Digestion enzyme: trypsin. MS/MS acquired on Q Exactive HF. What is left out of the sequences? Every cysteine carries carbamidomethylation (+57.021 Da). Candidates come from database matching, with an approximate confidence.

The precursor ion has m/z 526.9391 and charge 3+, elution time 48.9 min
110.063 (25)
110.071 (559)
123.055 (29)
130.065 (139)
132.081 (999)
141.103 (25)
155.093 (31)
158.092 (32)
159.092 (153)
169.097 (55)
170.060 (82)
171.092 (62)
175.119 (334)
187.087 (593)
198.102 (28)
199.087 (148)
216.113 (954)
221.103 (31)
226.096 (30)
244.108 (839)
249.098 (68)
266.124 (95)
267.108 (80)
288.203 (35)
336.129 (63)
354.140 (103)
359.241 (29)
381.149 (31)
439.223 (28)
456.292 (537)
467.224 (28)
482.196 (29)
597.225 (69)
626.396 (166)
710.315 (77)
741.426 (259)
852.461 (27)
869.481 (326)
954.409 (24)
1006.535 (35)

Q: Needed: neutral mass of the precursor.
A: First m/z − 1.00728, then × 3: 1577.795 Da.

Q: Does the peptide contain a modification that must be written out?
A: None.

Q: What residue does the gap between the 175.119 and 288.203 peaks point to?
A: A difference of 113.084 is observed; it matches leucine or isoleucine (L/I), residue mass 113.084.

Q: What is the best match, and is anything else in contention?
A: GWLSEHQDVAPALR
Certainty: 98%
Also possible: none found

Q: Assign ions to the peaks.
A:
110.071 → imm. H
141.103 → internal-AP-CO
158.092 → y1-NH3
159.092 → imm. W
169.097 → internal-AP
175.119 → y1
216.113 → a2
226.096 → b2-H2O
244.108 → b2
249.098 → internal-EH-H2O
266.124 → internal-HQ
267.108 → internal-EH
288.203 → y2
336.129 → internal-SEH-H2O
354.140 → internal-SEH
359.241 → y3
381.149 → internal-HQD
456.292 → y4
467.224 → internal-LSEH
482.196 → internal-SEHQ
626.396 → y6
710.315 → b6
741.426 → y7
852.461 → y8-NH3
869.481 → y8
1006.535 → y9